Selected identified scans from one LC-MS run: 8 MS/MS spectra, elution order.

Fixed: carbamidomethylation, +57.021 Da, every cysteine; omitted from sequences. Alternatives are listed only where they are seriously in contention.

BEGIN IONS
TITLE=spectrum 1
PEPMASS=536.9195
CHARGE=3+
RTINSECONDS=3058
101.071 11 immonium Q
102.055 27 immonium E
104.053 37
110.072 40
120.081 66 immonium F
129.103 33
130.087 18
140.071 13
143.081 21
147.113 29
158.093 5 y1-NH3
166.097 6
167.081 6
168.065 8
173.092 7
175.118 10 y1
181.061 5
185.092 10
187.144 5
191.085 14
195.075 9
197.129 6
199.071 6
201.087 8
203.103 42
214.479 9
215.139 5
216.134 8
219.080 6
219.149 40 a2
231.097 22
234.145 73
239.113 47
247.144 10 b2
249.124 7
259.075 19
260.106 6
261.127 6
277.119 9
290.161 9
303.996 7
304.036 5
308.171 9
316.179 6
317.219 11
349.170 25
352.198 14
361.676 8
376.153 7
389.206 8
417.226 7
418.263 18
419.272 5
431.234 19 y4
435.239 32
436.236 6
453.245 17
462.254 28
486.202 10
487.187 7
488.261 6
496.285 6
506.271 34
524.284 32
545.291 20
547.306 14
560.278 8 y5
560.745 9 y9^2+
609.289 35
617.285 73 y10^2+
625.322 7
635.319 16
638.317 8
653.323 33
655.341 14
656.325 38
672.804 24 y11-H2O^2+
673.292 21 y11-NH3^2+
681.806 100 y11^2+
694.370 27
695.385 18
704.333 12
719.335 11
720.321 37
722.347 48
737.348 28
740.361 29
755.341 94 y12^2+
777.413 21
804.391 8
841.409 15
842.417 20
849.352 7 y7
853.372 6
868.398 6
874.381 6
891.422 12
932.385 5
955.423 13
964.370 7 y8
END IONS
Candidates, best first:
#1 VFEIRDECEAQGR (prob. 99%)
Looks chimeric with: HTITAESMQM[+15.9949]LDSK, 3+, precursor 536.58. Ions: y1 147.113, y2 234.145, b2 239.113, y3 349.170, b3 352.198, b4 453.245, y4 462.254, b5 524.284, y5 609.289, b6 653.323, y6 737.348, b7 740.361, y8 955.423

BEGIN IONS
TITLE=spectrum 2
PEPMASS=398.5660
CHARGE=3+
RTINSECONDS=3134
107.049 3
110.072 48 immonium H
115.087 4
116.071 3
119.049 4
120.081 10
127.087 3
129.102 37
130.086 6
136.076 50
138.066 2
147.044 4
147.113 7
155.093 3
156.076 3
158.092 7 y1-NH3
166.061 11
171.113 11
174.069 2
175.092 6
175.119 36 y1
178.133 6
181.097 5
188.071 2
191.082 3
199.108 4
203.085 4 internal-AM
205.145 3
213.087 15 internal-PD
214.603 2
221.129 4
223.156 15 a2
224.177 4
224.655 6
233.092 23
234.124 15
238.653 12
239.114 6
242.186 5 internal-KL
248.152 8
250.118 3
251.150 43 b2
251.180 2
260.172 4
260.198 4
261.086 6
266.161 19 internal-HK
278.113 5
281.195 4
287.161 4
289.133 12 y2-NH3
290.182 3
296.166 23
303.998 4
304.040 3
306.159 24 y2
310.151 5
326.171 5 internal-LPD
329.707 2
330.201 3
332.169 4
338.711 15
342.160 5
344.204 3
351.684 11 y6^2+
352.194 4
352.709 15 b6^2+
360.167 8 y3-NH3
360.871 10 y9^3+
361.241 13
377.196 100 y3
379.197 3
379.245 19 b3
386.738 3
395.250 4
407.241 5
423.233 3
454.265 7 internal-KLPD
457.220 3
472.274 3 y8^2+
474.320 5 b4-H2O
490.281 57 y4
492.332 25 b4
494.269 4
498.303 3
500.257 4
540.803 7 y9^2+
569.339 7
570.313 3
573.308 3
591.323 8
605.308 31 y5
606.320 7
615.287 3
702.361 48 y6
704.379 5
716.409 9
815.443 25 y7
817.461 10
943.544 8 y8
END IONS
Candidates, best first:
#1 LHKLPDIAMR (prob. 99%)
Looks chimeric with: YNPTFATHLK, 3+, precursor 397.88. Ions: y1 147.113, y2 260.198, b2 278.113, y4 498.303, y5 569.339, y6 716.409, y7 817.461

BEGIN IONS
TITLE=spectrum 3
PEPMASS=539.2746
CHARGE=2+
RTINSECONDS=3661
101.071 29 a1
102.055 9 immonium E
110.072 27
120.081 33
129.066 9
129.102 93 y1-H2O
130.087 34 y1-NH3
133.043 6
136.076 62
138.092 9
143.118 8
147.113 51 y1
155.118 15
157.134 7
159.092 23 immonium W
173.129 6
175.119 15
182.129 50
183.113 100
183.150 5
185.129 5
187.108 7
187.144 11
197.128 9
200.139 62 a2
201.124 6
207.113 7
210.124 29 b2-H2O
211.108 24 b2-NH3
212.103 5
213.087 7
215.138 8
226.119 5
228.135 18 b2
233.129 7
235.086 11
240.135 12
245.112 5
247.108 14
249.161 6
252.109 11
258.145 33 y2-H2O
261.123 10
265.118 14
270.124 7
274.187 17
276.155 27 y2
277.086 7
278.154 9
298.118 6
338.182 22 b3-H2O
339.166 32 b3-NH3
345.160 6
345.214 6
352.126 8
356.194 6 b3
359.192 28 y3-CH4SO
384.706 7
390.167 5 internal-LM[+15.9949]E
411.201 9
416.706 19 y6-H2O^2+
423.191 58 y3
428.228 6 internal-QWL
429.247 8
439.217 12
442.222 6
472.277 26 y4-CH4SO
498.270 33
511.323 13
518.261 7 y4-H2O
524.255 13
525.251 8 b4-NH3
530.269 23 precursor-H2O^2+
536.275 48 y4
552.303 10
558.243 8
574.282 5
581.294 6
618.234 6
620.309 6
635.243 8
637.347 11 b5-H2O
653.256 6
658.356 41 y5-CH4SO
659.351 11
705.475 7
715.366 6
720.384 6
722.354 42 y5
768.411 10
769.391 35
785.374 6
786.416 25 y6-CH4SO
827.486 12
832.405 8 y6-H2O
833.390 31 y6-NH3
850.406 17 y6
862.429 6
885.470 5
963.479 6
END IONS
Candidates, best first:
#1 QVQWLM[+15.9949]EK (prob. 99%)

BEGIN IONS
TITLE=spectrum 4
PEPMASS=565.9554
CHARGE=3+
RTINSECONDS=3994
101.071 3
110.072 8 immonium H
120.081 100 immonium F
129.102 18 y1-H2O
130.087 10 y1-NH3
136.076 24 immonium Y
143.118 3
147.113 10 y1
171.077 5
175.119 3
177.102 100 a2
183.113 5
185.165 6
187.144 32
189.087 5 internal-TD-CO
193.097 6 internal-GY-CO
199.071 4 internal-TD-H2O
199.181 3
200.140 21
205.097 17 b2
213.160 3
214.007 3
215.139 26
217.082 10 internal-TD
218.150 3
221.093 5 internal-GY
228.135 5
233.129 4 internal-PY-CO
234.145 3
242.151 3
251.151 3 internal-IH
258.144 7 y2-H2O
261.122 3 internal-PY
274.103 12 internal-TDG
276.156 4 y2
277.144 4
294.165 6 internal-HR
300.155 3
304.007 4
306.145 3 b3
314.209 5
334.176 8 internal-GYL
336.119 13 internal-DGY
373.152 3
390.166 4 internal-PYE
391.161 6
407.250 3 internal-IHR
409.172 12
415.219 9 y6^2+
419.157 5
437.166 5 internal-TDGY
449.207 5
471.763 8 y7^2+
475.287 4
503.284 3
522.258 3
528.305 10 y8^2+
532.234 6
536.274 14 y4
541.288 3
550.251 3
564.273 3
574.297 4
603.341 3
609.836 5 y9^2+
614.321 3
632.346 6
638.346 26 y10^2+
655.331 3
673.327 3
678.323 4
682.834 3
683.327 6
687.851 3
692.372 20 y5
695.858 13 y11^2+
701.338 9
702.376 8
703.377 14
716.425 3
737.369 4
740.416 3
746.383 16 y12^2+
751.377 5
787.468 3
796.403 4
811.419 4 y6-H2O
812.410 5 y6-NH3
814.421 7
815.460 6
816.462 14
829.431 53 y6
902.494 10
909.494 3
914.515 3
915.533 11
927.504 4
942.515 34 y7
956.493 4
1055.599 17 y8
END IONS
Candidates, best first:
#1 GFTDGYLIHRPYEK (prob. 99%)
Looks chimeric with: TLVIAQGDIAK, 2+, precursor 564.84. Ions: b2 215.139, y2 218.150, b3 314.209, y5 503.284, y7 702.376, y8 815.460

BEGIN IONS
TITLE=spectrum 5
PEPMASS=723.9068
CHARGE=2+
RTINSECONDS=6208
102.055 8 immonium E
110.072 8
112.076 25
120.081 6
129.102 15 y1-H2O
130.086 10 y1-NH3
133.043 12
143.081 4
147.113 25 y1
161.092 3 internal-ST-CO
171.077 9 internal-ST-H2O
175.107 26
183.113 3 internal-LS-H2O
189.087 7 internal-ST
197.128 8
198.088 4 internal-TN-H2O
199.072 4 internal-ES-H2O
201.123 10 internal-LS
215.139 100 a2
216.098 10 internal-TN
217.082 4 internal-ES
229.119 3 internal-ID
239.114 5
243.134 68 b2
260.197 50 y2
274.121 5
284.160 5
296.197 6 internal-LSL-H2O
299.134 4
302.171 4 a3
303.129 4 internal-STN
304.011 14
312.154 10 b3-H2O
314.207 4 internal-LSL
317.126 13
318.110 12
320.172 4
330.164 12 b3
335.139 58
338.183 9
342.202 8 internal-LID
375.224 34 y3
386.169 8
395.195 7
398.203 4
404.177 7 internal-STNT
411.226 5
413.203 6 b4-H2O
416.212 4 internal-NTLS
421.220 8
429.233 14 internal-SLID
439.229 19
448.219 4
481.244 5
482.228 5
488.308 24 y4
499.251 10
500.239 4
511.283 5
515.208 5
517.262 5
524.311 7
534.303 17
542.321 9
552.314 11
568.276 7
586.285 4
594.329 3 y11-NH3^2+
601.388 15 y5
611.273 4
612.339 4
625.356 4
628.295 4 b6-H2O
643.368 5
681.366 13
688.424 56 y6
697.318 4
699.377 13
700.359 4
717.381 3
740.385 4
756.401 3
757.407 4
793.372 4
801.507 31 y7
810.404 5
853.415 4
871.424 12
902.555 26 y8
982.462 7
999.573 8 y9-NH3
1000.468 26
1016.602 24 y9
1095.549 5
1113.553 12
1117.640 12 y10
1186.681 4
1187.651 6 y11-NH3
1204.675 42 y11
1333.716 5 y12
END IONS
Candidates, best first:
#1 LESTNTLSLIDIK (prob. 99%)

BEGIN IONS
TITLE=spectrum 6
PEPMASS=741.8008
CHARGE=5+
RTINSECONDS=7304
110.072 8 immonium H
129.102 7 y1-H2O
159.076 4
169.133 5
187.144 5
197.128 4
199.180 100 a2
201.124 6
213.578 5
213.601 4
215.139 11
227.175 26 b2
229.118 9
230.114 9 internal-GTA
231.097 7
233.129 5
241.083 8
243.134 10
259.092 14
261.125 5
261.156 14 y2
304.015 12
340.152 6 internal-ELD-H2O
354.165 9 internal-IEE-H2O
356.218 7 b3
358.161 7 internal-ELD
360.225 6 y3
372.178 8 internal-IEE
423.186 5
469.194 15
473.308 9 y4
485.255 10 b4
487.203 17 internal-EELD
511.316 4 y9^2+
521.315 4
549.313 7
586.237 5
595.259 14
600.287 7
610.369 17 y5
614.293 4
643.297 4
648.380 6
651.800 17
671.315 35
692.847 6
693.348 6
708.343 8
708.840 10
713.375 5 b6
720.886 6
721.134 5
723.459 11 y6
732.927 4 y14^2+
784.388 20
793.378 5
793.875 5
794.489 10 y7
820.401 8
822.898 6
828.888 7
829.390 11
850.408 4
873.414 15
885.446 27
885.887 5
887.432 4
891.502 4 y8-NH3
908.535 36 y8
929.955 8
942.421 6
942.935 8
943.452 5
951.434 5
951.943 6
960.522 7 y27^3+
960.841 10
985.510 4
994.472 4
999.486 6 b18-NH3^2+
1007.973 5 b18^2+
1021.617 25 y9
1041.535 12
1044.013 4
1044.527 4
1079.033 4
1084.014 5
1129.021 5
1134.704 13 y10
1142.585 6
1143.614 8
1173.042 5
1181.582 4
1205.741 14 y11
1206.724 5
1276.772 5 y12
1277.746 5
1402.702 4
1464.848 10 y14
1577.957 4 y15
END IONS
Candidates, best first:
#1 LIEELDIPVMHDDQHGTAIISTAAIINALHLVNK (prob. 99%)

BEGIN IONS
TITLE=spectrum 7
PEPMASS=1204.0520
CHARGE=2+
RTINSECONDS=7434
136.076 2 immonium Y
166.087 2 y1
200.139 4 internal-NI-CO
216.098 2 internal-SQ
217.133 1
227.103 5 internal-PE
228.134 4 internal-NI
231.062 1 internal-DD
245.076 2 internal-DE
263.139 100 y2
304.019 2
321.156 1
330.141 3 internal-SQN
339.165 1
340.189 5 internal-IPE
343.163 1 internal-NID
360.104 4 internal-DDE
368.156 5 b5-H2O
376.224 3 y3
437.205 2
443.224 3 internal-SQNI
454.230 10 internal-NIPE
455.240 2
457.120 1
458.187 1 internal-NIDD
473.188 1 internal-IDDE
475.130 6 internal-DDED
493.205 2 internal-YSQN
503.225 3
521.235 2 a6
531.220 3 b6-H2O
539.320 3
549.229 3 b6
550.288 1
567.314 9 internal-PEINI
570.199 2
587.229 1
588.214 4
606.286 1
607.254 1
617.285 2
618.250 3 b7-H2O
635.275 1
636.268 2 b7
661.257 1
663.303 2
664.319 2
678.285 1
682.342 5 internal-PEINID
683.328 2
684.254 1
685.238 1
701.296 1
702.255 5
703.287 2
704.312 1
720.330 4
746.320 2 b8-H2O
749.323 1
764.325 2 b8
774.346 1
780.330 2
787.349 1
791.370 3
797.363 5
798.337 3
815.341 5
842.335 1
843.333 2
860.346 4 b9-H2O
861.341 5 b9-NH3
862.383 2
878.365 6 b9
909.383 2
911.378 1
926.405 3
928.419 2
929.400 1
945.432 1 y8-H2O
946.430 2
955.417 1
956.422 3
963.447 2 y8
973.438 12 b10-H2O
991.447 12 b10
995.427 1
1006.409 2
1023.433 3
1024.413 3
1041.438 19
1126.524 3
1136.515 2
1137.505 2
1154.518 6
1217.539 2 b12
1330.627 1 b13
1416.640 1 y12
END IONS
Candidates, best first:
#1 EAAGGYSQNIPEINIDDEDLPF (prob. 99%)

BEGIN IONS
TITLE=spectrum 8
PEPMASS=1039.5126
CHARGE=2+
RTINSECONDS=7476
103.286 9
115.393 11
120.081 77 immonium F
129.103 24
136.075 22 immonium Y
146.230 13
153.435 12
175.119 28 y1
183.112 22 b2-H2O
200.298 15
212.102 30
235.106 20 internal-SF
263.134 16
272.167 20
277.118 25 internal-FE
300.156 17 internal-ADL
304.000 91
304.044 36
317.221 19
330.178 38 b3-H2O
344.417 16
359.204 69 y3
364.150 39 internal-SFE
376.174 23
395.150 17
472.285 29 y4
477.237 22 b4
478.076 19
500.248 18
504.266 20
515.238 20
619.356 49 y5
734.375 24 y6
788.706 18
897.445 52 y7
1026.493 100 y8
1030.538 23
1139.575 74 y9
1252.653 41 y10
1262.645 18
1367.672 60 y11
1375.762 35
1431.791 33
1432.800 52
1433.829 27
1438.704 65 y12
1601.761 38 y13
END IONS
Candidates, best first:
#1 ISFEYADLLEYDFLPSR (prob. 99%)

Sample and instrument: Sample species: Helicobacter cinaedi CCUG 18818 = ATCC BAA-847. Sample details: strain: ATCC BAA-847. The proteins were cleaved with trypsin. For these measurements the instrument was Q Exactive HF.